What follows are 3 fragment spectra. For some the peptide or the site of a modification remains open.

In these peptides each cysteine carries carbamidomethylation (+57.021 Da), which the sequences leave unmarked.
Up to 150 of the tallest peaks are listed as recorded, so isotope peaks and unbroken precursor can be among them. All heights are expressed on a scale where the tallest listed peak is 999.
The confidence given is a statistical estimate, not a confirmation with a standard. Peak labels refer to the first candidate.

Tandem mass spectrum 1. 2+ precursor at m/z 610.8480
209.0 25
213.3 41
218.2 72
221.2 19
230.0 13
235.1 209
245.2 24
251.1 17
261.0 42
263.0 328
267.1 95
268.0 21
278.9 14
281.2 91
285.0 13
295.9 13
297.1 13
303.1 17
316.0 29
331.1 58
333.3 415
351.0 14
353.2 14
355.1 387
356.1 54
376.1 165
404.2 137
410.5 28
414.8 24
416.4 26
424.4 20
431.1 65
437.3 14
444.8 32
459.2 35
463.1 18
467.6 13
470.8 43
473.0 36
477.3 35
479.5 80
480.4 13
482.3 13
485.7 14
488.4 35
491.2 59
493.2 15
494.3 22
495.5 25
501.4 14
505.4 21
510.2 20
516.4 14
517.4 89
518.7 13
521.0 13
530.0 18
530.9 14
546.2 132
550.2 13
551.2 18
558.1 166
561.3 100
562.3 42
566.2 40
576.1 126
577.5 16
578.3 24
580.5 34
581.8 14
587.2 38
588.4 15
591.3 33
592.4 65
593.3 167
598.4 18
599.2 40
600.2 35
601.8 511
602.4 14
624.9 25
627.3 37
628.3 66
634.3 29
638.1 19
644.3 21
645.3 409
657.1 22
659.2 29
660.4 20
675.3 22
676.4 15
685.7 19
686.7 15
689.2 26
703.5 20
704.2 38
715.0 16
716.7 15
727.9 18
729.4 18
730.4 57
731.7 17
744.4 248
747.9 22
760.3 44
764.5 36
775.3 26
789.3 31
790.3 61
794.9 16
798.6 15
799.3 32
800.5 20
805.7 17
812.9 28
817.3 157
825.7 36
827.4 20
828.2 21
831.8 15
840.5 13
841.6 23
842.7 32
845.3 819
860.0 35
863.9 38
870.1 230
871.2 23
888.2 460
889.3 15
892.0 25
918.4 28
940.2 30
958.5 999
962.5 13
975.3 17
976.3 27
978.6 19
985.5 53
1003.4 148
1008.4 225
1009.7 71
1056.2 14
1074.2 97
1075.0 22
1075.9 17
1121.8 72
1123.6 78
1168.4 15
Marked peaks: y2 (218.2); a2 (235.1); b2 (263.0); y3-NH3 (316.0); y3 (333.3); b3 (376.1); y4 (404.2); b4-H2O (459.2); b4 (477.3); y9++ (479.5); y5 (517.4); b5-H2O (558.1); y10++ (561.3); b5 (576.1); precursor-H2O++ (601.8); y6-H2O (627.3); y6 (645.3); b6 (704.2); y7 (744.4); b7-H2O (799.3); b7-H2O isotope (800.5); b7 (817.3); y8-H2O (827.4); y8 (845.3); b8 (888.2); b8 isotope (889.3); y9 (958.5); b9-H2O (985.5); b9 (1003.4)
Sequence: VYITVQLADAK [confident]
Modified residues: none; Cleavages seen: 9 of 10; Protein: Uncharacterized protein Os08g0359500 (Os08g0359500, Q6YYB0); Stretches of unproven order: A10-K11

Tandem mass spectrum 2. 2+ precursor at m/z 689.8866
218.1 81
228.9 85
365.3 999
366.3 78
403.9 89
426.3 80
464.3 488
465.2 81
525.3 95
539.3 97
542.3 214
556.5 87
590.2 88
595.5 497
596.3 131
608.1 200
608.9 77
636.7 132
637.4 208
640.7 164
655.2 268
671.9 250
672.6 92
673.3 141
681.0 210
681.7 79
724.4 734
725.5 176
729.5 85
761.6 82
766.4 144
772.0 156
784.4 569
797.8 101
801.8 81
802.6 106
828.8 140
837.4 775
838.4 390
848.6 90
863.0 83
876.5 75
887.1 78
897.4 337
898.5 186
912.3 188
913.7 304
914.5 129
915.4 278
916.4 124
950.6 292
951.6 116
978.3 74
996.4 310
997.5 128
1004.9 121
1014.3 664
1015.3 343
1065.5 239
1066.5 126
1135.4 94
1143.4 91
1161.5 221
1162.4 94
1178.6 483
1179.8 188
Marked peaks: y2 (218.1); y3 (365.3); y3 isotope (366.3); y4 (464.3); y4 isotope (465.2); b5 (542.3); y5 (595.5); y5 isotope (596.3); b6-H2O (637.4); b6 (655.2); precursor-H2O++ (681.0); precursor-NH3++ (681.7); y6 (724.4); y6 isotope (725.5); b7-H2O (766.4); b7 (784.4); y7 (837.4); y7 isotope (838.4); b8-H2O (897.4); b8-H2O isotope (898.5); b8 (915.4); b8 isotope (916.4); y8 (950.6); y8 isotope (951.6); b9-H2O (996.4); b9-H2O isotope (997.5); b9 (1014.3); b9 isotope (1015.3); y9 (1065.5); y9 isotope (1066.5); b10-H2O (1143.4); b10 (1161.5); b10 isotope (1162.4); y10 (1178.6)
Sequence: VTLDLLEMVFAK [tentative]; VTIDLLEMVFAK [doubtful]; VTLDLIEMVFAK [doubtful]

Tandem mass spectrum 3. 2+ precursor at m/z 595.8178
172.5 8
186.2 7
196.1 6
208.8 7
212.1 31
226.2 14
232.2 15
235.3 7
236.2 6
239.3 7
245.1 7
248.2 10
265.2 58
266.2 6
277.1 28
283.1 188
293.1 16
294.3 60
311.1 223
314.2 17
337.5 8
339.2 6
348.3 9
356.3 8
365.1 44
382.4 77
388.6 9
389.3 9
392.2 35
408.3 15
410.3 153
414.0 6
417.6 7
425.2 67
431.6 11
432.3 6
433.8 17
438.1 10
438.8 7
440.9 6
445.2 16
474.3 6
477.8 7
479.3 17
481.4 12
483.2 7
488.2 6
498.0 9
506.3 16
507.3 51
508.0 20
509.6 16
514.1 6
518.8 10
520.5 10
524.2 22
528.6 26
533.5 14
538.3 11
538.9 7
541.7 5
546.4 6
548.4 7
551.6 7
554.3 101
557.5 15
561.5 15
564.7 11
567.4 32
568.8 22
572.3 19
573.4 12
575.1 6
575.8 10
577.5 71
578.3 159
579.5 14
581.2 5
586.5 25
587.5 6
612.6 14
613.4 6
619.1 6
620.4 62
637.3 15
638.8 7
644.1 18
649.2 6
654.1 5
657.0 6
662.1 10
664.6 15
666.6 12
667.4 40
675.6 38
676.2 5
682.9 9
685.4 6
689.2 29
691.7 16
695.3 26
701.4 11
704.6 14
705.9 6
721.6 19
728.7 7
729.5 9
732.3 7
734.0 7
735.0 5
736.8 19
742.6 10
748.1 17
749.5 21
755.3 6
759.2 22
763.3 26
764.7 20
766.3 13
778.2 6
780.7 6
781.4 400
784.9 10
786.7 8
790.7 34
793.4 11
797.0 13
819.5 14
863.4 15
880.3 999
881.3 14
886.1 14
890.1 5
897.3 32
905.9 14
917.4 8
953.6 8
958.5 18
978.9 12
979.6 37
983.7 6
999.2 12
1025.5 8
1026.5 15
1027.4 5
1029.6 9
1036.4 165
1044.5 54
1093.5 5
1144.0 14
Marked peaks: b3 (212.1); y2-NH3 (277.1); a4 (283.1); y2 (294.3); b4 (311.1); b5-H2O (392.2); b5 (410.3); y3 (425.2); b6-NH3 (507.3); b6 (524.2); y4 (554.3); y10++ (567.4); b7-NH3 (620.4); y5 (667.4); b8-NH3 (749.5); y6-H2O (763.3); y6 (781.4); y7 (880.3); y7 isotope (881.3); b9 (897.3); y8 (979.6); y9 (1036.4); b10 (1044.5)
Sequence: GPGVVNIEMFK [confident]
Modified residues: none; Cleavages seen: 10 of 10; Stretches of unproven order: none

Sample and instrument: organism=Oryza sativa. Proteins were subjected to digestion with trypsin. Which instrument? LTQ Orbitrap. Expect fragment mass errors of up to 0.5 m/z.